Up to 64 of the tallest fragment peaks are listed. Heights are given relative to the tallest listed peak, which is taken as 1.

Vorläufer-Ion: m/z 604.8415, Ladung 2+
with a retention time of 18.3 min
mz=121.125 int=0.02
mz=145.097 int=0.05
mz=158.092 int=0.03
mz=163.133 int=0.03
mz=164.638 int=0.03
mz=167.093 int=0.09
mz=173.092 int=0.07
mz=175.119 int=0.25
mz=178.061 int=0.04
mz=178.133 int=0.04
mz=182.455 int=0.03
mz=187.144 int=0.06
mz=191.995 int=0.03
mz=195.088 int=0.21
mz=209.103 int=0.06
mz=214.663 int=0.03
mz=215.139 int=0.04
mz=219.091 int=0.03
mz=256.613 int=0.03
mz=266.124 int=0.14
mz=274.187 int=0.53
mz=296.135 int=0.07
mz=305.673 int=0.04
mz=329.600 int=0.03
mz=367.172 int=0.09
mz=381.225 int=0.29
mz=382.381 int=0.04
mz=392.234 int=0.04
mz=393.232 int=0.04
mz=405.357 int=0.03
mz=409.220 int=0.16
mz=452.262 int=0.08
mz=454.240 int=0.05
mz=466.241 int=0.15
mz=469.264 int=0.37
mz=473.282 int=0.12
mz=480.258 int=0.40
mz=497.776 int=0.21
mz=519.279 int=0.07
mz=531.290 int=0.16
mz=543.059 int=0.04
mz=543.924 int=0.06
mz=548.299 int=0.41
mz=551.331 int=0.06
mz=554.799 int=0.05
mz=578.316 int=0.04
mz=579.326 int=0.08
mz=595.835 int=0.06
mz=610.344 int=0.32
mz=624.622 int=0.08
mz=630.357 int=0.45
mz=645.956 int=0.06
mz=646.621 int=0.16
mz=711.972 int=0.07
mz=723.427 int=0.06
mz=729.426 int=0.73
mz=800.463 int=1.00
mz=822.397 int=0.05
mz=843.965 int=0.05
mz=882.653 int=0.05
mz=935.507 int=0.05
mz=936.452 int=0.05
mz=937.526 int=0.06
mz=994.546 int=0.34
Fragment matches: y7 800.463, y6 729.426, y2 274.187, y5 630.357, y10++ 548.299, b5 480.258, y8++ 469.264, y9 994.546, a4 381.225, y1 175.119, int(GH) 195.088, y9++ 497.776, y4 531.290, b4 409.220, int(GHA) 266.124, int(GH-CO) 167.093, int(TGHA) 367.172, a5 452.262, b6 579.326, int(TGH) 296.135, a2 187.144, a6 551.331, y8 937.526, precursor-H2O++ 595.835, int(HA) 209.103, b2 215.139, y1-NH3 158.092
Leading candidate: ITGHAVVQEVR
Est. probability: 99%
Theoretical neutral mass: 1207.6673 Da
Matched intensity: 74%
Cleavages seen: 9 of 10
Source protein: Heat-shock protein (THSYN_11770, A0A2K8U7K3)
Taxon: Candidatus Thiodictyon
Stretches of unproven order: Q8-E9
Another precursor seems to contribute: TAADQLHAQVR, charge 2, m/z 605.32; its peaks: b2 173.092, y4 473.282, y5 610.344, y6 723.427, b9 936.452

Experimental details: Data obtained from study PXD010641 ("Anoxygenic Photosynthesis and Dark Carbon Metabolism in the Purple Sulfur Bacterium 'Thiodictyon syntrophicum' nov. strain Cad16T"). The analysed material came from Candidatus Thiodictyon syntrophicum str. Cad16. Conditions of this sample: strain: Cad16T; genome: GCA_002813775.1; material: cells from in situ dialysis bag culture; medium: autotrophic Pfennig's medium II; setting: Lake Cadagno chemocline, in situ. The protease used was trypsin. Fragmentation was carried out by HCD, with Q Exactive as the instrument.